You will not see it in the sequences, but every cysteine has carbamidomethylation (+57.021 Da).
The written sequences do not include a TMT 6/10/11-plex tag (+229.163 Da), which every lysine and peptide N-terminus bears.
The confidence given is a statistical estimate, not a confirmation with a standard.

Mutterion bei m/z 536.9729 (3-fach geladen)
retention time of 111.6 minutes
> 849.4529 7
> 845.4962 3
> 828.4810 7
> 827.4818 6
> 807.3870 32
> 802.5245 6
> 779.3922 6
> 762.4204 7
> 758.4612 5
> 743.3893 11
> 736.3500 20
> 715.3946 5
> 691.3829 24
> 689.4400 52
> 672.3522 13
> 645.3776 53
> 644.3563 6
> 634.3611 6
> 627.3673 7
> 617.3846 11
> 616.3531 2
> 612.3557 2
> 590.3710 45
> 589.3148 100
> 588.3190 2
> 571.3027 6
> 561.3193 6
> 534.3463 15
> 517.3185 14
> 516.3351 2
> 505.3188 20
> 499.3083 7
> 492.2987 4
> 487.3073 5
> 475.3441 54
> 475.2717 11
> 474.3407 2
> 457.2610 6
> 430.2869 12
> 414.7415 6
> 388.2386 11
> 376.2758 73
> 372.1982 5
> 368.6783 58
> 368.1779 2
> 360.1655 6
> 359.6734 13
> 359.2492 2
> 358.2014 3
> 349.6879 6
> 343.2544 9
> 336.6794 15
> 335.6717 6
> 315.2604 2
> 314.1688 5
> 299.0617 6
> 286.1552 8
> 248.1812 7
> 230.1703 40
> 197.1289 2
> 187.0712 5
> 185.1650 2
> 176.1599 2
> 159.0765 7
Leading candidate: SASNM[+15.9949]AIVDVK
Confidence: 99%
Chemical formula: C63[13C]8H123N15[15N]2O22S | Precursor error: +0.6 ppm | Protein: Alpha-2-macroglobulin (A2M, P01023) | Position in protein: 1374-1384 | Residues whose order the peaks leave open: S1-A2
Explained peaks: 159.0765 (int(AS)); 230.1703 (whole tag); 314.1688 (int(VDV)); 359.2492 (y1-NH3); 376.2758 (y1); 388.2386 (b2); 457.2610 (b3-H2O); 475.2717 (b3); 475.3441 (y2); 561.3193 (a4); 571.3027 (b4-H2O); 589.3148 (b4); 590.3710 (y3); 672.3522 (b5-CH4SO); 689.4400 (y4); 736.3500 (b5); 743.3893 (b6-CH4SO); 779.3922 (a6); 802.5245 (y5); 807.3870 (b6)

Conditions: The sample comes from Homo sapiens. Sample conditions: material: lung tissue; clinical group: never-smoker lung adenocarcinoma without EGFR or ALK alteration; extract: tryptic peptides, high-pH reversed-phase fraction, global proteome; fraction: 10. Digest: trypsin. Which instrument and fragmentation? Q Exactive and HCD.